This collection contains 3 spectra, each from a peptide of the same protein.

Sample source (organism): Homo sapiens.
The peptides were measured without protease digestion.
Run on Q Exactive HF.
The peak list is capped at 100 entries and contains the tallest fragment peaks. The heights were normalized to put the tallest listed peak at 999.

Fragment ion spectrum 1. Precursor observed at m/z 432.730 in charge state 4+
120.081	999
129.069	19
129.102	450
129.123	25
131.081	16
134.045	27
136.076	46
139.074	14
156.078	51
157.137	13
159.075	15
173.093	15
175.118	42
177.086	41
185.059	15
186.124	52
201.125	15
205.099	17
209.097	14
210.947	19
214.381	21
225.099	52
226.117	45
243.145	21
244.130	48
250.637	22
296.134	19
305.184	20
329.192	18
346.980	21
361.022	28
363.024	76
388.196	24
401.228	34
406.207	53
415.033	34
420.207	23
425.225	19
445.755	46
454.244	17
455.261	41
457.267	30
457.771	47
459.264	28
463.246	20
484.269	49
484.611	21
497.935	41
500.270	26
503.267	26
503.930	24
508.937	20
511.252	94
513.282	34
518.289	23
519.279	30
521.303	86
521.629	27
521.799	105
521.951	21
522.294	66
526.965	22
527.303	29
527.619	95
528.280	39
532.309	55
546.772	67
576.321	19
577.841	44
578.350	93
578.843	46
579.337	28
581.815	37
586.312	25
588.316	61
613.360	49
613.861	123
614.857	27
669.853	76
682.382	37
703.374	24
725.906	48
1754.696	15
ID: FGGKYGIDKDKVDKSA
Confidence: 99%
Peaks accounted for: 120.08 imm. F, 136.08 imm. Y, 159.08 y(2)-H2O, 177.09 y(2), 205.10 b(2), 243.15 internal GGK, 305.18 y(3), 420.21 y(4), 445.76 y(8)++, 503.27 y(9)++, 519.28 y(5), 527.62 y(15)+++, 588.32 y(11)++, 669.85 y(12)++

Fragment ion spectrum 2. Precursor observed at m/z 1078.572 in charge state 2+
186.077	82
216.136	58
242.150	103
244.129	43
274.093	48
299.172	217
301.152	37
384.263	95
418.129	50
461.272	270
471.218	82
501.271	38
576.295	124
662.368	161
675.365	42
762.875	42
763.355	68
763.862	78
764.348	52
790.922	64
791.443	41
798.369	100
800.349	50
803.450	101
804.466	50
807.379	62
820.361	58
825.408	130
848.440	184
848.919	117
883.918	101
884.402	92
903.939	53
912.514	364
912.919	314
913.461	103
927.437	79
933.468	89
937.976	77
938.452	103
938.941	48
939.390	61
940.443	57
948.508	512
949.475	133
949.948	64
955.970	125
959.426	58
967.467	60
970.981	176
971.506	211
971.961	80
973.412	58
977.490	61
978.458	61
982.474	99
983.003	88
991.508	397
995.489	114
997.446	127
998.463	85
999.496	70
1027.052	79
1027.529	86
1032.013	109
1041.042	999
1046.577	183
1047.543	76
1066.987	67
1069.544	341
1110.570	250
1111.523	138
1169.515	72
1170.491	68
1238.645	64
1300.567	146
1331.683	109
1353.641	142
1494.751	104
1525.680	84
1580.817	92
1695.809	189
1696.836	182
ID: SKGFGGKYGIDKDKVDKSAVG
Confidence: 99%
Peaks accounted for: 216.14 b(2), 461.27 y(5), 576.30 y(6), 662.37 b(7), 675.37 y(7), 790.92 b(15)++, 803.45 y(8), 825.41 b(8), 848.44 b(16)++, 933.47 y(18)-H2O++, 983.00 b(19)-NH3++, 991.51 b(19)++, 1041.04 b(20)++, 1046.58 y(10), 1069.54 precursor-H2O++, 1110.57 b(11), 1238.65 b(12), 1331.68 y(13), 1494.75 y(14), 1580.82 b(15)

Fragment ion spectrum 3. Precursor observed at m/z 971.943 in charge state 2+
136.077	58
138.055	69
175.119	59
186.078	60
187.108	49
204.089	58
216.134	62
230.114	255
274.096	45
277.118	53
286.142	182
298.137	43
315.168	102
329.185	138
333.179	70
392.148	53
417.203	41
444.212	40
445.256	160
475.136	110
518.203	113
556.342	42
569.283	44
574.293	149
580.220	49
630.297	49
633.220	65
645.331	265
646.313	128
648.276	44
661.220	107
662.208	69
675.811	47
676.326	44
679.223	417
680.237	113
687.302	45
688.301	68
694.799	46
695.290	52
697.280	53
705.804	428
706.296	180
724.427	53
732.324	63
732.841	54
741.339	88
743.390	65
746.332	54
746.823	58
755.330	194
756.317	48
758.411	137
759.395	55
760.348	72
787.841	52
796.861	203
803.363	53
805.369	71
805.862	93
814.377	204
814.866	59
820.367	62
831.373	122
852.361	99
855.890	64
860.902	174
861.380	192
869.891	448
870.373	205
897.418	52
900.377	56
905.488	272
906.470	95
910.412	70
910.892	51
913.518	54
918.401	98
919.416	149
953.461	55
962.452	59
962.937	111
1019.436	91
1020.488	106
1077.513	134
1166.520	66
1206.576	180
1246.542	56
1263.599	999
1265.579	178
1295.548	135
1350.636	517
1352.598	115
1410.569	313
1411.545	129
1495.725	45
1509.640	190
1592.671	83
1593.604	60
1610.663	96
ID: DRMDKNASTFEDVTQVS
Confidence: 99%
Peaks accounted for: 187.11 y(2)-H2O, 315.17 y(3)-H2O, 333.18 y(3), 417.20 y(4)-NH3, 518.20 b(4), 630.30 y(6)-H2O, 648.28 b(11)++, 697.28 b(12)-NH3++, 705.80 b(12)++, 746.33 b(13)-H2O++, 746.82 b(13)-NH3++, 755.33 b(13)++, 760.35 b(6), 796.86 b(14)-H2O++, 805.86 b(14)++, 831.37 b(7), 861.38 b(15)-NH3++, 869.89 b(15)++, 900.38 b(8)-H2O, 910.41 b(16)-H2O++, 910.89 b(16)-NH3++, 918.40 b(8), 919.42 b(16)++, 962.94 precursor-H2O++, 1019.44 b(9), 1166.52 b(10), 1295.55 b(11), 1410.57 b(12), 1509.64 b(13), 1592.67 b(14)-H2O

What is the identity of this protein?
Src substrate cortactin (CTTN, Q14247).

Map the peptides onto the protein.
SKGFGGKYGIDKDKVDKSAVG (192-212), FGGKYGIDKDKVDKSA (195-210), DRMDKNASTFEDVTQVS (315-331).

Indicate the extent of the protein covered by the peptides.
38 of 550 residues (7%).